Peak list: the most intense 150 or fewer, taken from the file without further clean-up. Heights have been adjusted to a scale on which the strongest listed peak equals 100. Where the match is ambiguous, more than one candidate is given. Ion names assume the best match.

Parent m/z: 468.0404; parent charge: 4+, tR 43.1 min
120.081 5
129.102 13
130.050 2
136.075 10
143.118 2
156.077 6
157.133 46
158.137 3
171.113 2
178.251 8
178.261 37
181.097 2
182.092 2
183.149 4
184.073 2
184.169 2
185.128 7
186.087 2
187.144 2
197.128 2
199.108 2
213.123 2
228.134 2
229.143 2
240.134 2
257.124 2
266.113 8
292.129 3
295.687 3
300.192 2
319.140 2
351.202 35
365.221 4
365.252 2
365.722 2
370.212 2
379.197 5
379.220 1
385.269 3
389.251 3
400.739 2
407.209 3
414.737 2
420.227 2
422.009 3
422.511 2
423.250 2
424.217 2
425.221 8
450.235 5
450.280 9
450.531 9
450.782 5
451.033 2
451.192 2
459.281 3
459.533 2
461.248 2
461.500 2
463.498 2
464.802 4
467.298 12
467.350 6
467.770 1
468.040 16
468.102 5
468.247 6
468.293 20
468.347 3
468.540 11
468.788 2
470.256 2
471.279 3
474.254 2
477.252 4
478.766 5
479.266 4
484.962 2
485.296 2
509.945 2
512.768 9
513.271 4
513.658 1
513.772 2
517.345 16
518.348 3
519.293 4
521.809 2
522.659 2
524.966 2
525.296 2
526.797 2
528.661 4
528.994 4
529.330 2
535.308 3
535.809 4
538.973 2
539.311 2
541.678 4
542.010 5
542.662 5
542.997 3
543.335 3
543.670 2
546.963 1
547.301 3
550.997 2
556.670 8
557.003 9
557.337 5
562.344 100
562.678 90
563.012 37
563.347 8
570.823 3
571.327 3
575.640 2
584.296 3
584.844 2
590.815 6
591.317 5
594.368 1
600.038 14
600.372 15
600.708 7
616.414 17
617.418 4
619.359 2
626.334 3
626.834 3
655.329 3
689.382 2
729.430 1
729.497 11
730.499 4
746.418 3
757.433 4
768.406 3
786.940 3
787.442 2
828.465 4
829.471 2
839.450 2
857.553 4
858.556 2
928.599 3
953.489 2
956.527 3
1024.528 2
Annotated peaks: 389.25 = y(3) +RLT, 517.35 = y(4) +K, 616.41 = y(5) +V, 729.50 = y(6) +L, 365.25 = y(6)++, 857.55 = y(7) +Q, 928.60 = y(8) +A, 464.80 = y(8)++, 562.34 = y(15)+++, 422.01 = y(15)++++, 600.04 = y(16)+++ +I, 450.28 = y(16)++++, 185.13 = b(2) +AI, 370.21 = b(4) +GQ, 471.28 = b(9)++, 570.82 = b(11)++ +AQ, 157.13 = a(2), 468.04 = p++++, 158.14 = a(2) iso1, 450.53 = y(16)++++ iso1, 450.78 = y(16)++++ iso2, 451.03 = y(16)++++ iso3, 468.29 = p++++ iso1, 468.54 = p++++ iso2, 468.79 = p++++ iso3, 518.35 = y(4) iso1, 562.68 = y(15)+++ iso1, 563.01 = y(15)+++ iso2, 563.35 = y(15)+++ iso3, 571.33 = b(11)++ iso1, 600.37 = y(16)+++ iso1, 600.71 = y(16)+++ iso2, 617.42 = y(5) iso1, 730.50 = y(6) iso1, 858.56 = y(7) iso1
Peptide matches: {"AIGQKRSTVAQLVKRLT": 0.99}
PTMs: none | Elemental formula: C81H149N27O23 | Calculated mass: 1868.1320 Da | Error: +0.3 ppm | Intensity explained: 52% | Cleavages seen: 9 of 16 | Source protein: ATP synthase F(1) complex subunit alpha, mitochondrial (ATP5F1A, P25705) | Protein's organism: Homo sapiens
Probable second peptide in the scan: YQKVVAGVANALAHKYH, charge 4, m/z 468.01; its peaks: 156.08 = y(1), 292.13 = b(2), 319.14 = y(2), 420.23 = b(3), 519.29 = b(4), 584.30 = y(4), 655.33 = y(5), 746.42 = b(7), 839.45 = y(7), 953.49 = y(8), 1024.53 = y(9)

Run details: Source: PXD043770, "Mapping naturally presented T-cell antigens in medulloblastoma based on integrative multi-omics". Organism: Homo sapiens. Experimental condition: material: brain tumor tissue; clinical group: medulloblastoma; extract: HLA class II immunoprecipitation (Tü39 and L243). Measurement was carried out with no protease digestion. Peptides were fragmented with HCD and the spectra were recorded on Orbitrap Fusion Lumos.